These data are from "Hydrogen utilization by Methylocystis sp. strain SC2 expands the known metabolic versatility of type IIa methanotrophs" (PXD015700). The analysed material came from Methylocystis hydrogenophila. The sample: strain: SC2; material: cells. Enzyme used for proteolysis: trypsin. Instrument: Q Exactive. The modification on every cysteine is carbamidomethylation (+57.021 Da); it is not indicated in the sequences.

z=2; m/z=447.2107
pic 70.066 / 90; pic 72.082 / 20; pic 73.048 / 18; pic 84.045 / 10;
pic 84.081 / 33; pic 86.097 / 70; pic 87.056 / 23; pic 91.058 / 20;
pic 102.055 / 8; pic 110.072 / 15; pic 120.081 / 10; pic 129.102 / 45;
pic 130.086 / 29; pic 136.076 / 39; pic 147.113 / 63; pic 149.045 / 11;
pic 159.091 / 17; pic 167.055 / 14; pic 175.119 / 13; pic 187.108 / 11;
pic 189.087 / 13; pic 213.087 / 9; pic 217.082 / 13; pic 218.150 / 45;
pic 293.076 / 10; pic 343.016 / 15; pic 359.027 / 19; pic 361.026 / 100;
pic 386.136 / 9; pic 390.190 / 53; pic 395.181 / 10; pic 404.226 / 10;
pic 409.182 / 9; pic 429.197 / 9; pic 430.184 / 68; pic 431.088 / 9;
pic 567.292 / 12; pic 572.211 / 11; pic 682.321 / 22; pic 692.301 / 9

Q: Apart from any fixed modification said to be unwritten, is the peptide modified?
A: No, there is none to report.

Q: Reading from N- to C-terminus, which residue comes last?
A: Lysine, symbol K.

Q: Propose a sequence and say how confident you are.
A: NPDYWAK
Match confidence: 99%
Also possible: none found

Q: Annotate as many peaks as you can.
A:
m/z 70.07: Imm-P
m/z 84.08: Imm-K-17
m/z 87.06: a1
m/z 129.10: y1-18
m/z 130.09: y1-17
m/z 136.08: Imm-Y
m/z 147.11: y1
m/z 159.09: Imm-W
m/z 218.15: y2
m/z 390.19: y6^2
m/z 404.23: y3
m/z 567.29: y4
m/z 682.32: y5

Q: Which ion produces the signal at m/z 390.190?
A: Peak m/z 390.190 -> y6^2: the last 6 residues (PDYWAK), charge 2+.

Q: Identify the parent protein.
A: ABC transporter substrate-binding protein (F7D13_02645, A0ABX6EGD5, Methylocystis rosea), residues 263 to 269 (shared; other genes: 1).

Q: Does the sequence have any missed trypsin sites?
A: Missed sites: 0.